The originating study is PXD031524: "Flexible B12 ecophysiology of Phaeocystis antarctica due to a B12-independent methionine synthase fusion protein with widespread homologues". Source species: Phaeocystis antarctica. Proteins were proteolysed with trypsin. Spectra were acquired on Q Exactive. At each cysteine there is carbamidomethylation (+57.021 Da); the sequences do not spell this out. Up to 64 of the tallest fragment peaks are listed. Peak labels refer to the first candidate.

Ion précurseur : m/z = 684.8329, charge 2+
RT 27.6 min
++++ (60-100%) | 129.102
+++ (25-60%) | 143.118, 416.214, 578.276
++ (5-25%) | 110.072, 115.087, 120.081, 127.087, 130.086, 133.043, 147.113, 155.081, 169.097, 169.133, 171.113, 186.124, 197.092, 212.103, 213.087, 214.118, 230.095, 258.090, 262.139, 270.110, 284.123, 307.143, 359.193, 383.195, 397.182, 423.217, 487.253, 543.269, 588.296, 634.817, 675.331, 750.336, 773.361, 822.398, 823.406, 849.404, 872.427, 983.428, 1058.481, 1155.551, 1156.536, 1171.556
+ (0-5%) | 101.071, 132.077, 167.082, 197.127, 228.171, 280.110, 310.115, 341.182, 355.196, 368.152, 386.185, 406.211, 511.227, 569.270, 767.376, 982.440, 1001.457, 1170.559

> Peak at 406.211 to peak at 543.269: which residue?
The step is 137.058; histidine (H) has residue mass 137.059 and matches it.

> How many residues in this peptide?
The peptide is 12 residues long.

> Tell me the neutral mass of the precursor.
1367.651 Da, calculated as (m/z − 1.00728) × 2.

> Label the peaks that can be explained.
- 147.113: y1
- 307.143: y2
- 406.211: y3
- 543.269: y4
- 773.361: y6
- 872.427: y7
- 1155.551: y10
- 578.276: y10(2+)
- 214.118: b2
- 129.102: y1-H2O
- 130.086: y1-NH3
- 569.270: y10-H2O(2+)
- 197.092: b2-NH3
- 186.124: a2
- 284.123: int(PGE)
- 383.195: int(PGEV)
- 110.072: immonium H
- 133.043: immonium C(cam)

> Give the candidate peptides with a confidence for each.
VNPGEVTEHVCK (secure)

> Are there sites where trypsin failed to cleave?
Zero missed sites.

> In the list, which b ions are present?
b2.

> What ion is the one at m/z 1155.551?
m/z 1155.551 is due to y10, that is, the last 10 residues (PGEVTEHVCK), charge 1+.